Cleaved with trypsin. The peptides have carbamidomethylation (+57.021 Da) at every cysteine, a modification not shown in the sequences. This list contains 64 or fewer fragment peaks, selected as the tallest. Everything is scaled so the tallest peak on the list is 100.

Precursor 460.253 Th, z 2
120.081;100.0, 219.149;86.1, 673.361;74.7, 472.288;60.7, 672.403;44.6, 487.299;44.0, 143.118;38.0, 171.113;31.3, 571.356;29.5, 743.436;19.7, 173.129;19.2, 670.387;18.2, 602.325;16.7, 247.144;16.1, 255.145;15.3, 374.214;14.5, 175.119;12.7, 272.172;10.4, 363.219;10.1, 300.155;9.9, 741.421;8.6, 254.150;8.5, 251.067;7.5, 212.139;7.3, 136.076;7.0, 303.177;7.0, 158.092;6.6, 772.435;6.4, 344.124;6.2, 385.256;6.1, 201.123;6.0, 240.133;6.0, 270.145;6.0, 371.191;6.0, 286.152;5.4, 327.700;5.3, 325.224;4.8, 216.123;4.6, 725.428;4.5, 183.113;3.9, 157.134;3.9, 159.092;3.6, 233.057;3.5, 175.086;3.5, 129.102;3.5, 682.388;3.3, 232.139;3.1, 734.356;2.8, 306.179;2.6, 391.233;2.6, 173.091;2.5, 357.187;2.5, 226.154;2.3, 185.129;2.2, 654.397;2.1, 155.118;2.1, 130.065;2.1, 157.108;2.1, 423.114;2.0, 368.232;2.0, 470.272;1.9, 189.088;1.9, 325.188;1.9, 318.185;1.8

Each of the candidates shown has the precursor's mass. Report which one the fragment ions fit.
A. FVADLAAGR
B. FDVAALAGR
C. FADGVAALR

Option A.

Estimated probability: 99%
Peak assignments: 175.119 y1, 232.139 y2, 303.177 y3, 374.214 y4, 487.299 y5, 602.325 y6, 673.361 y7, 772.435 y8, 247.144 b2, 318.185 b3, 157.108 y1-H2O, 158.092 y1-NH3, 286.152 y3-NH3, 357.187 y4-NH3, 470.272 y5-NH3, 219.149 a2, 143.118 internal VA-CO, 157.134 internal LA-CO, 171.113 internal VA, 185.129 internal LA, 300.155 internal ADL, 371.191 internal ADLA, 120.081 imm. F